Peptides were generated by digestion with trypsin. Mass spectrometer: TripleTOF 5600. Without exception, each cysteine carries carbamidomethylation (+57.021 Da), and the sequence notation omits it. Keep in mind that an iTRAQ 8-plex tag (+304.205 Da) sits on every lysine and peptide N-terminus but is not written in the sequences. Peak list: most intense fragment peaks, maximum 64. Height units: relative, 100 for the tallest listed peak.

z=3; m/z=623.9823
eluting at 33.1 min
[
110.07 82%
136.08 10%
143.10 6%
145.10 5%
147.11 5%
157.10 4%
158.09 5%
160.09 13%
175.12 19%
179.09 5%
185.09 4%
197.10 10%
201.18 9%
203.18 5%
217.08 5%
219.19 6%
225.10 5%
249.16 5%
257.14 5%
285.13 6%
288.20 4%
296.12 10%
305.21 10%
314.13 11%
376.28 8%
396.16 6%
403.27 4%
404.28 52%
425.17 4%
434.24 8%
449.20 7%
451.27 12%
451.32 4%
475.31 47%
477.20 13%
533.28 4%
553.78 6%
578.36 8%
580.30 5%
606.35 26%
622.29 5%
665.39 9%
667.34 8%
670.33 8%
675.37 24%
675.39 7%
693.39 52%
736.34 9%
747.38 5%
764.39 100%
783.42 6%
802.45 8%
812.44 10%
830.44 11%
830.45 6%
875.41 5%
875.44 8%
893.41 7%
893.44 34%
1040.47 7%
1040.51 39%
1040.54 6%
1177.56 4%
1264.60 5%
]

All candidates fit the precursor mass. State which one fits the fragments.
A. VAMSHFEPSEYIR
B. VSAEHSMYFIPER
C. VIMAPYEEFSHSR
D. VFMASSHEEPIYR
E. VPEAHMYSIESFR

A; VAMSHFEPSEYIR.

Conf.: 0.99
Assigned peaks:
764.39: y6
110.07: immonium H
693.39: b4
404.28: b1
475.31: b2
1040.51: y8
893.44: y7
606.35: b3
675.37: b4-H2O
175.12: y1
477.20: int(PSEY)
451.27: y3
314.13: int(EPS)
305.21: cleaved tag
197.10: int(SH-CO)
136.08: immonium Y
812.44: b5-H2O
296.12: int(EPS-H2O)
665.39: a4
875.44: y7-H2O
802.45: a5
376.28: a1
667.34: y5
434.24: y3-NH3
578.36: a3
553.78: b7++
830.45: b5
285.13: int(HF)
1264.60: y10
747.38: y6-NH3
257.14: int(HF-CO)
225.10: int(SH)
158.09: y1-NH3
217.08: int(SE)
580.30: y4
1177.56: y9
288.20: y2
157.10: int(PS-CO)
185.09: int(PS)